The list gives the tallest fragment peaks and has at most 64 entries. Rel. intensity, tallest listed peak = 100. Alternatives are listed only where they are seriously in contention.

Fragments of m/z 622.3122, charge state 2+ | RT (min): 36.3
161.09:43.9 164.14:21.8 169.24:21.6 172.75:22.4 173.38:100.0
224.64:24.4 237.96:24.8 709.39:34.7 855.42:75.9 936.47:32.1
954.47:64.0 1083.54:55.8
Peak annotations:
161.09 → y_2
855.42 → b_9
954.47 → b_10
1083.54 → b_11
936.47 → b_10-18
Match: AGIGLDNVDVEAA (prob. 70%)

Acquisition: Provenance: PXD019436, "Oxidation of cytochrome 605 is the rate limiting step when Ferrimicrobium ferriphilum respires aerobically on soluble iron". Sample from Ferrimicrobium acidiphilum DSM 19497. Recorded for this sample: strain: DSM 19497; material: cells. Proteolytic enzyme: trypsin. Instrument: Orbitrap Fusion; fragmentation: HCD.